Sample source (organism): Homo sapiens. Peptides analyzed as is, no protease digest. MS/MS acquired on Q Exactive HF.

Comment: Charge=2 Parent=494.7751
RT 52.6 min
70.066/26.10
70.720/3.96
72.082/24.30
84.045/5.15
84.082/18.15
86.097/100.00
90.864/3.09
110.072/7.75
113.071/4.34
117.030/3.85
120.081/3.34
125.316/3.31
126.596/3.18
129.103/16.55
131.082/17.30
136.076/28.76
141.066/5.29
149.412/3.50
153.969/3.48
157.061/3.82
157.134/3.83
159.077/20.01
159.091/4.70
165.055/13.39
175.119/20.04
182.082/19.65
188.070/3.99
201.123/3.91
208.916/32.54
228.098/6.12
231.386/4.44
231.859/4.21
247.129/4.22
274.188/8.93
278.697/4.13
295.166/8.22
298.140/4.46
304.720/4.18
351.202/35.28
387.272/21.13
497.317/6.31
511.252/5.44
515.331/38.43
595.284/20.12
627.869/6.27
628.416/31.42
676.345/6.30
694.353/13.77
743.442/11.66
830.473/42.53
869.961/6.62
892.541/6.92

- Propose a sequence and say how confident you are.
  {"GTSDLQLVR": 0.99}

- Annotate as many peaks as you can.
  72.08 -> Imm-V; 84.05 -> Imm-Q-NH3; 86.10 -> Imm-L/I; 131.08 -> a2+; 141.07 -> b2-H2O+; 159.08 -> b2+; 175.12 -> y1+; 228.10 -> b3-H2O+; 274.19 -> y2+; 387.27 -> y3+; 497.32 -> y4-H2O+; 515.33 -> y4+; 628.42 -> y5+; 743.44 -> y6+; 830.47 -> y7+